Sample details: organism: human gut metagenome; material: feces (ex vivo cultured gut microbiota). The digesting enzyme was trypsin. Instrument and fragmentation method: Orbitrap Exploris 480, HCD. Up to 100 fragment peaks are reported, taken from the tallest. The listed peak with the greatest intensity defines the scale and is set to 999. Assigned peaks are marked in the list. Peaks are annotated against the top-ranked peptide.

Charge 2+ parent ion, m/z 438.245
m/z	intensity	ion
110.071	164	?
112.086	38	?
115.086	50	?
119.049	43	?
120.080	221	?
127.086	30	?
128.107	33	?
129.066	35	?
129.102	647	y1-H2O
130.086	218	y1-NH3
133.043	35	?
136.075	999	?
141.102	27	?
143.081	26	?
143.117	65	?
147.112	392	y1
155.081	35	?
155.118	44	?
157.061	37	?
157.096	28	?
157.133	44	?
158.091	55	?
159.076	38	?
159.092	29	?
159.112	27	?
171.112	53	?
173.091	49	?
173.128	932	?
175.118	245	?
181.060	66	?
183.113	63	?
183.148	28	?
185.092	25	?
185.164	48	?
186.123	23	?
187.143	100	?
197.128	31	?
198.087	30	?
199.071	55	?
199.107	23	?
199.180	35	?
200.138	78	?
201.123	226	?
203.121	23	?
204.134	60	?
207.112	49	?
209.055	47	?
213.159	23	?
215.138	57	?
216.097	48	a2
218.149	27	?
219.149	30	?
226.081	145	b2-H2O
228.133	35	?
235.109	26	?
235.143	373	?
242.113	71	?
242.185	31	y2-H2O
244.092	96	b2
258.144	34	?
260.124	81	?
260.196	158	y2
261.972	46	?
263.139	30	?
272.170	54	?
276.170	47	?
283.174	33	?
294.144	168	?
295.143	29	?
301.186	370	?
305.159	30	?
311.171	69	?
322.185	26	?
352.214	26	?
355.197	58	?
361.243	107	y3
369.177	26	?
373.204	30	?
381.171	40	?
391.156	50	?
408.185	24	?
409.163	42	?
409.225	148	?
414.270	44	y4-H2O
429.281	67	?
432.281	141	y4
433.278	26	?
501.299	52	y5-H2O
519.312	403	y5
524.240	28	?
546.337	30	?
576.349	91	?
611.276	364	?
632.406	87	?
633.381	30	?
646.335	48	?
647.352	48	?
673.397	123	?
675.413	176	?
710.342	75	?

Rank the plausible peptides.
ENISATLK
Match confidence: confident
Other contenders: none in contention

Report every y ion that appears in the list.
y1, y2, y3, y4 and y5.

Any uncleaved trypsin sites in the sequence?
No, none.

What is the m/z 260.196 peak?
The ion y2 accounts for m/z 260.196: the last 2 residues (LK), charge 1+.

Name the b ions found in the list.
b2.